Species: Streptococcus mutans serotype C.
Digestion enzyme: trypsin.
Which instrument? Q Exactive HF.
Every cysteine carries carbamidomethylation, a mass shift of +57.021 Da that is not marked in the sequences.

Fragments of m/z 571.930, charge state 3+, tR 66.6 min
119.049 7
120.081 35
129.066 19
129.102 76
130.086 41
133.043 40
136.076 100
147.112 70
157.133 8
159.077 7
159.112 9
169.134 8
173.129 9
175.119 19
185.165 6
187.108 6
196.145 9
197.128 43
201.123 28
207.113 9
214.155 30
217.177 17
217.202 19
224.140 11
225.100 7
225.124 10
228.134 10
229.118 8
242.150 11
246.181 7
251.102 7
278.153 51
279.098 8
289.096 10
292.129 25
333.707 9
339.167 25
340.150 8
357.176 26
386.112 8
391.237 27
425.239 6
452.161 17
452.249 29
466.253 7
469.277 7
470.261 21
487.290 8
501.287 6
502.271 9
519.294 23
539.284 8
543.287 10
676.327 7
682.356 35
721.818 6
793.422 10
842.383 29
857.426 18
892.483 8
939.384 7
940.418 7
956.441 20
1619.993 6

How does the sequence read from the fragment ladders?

The precursor appears at m/z 571.930 with charge 3+; its neutral mass is 1712.768 Da.

y-ion series, C-terminus onward, starting at 19.018 (water plus a proton):
y1 147.112: +128.094 = K
y2 278.153: +131.041 = M
y3 391.237: +113.084 = L/I
y4 519.294: +128.057 = Q
y5 682.356: +163.062 = Y
y6 842.383: +160.027 = C(+57.02)
y7 956.441: +114.058 = N
Last y ion to MH+: 757.33 = a gap that this step does not resolve

b ladder, starting at 1.007 for a proton, read from the N-terminus:
b2 242.150: +241.143 = a gap that could be L/I + Q
b3 357.176: +115.026 = D
b4 470.261: +113.085 = L/I

From b 470.261, y 956.441 and the neutral mass: 288.08 = a gap that could be C(+57.02) + Q

Partial sequence: {241.143}DL{288.08}NCYQLMK. Each L may be isoleucine.

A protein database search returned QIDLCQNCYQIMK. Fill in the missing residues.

241.143 Da is QI, whose residues add up to 241.143.
288.08 Da is C(cam)Q, whose residues add up to 288.089.
Calculated mass 1712.768 Da; observed 1712.768 Da.

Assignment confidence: near certain
Annotated peaks: {"129.10": "y1-H2O", "130.09": "y1-NH3", "133.04": "immonium C(cam)", "136.08": "immonium Y", "147.11": "y1", "201.12": "ID-CO internal", "214.16": "a2", "224.14": "b2-H2O", "225.12": "b2-NH3", "229.12": "ID internal", "242.15": "b2", "278.15": "y2", "289.10": "CQ internal", "292.13": "YQ internal", "339.17": "b3-H2O", "340.15": "b3-NH3", "357.18": "b3", "391.24": "y3", "452.16": "CYQ internal", "452.25": "b4-H2O", "470.26": "b4", "501.29": "y4-H2O", "502.27": "y4-NH3", "519.29": "y4", "682.36": "y5", "842.38": "y6", "956.44": "y7"}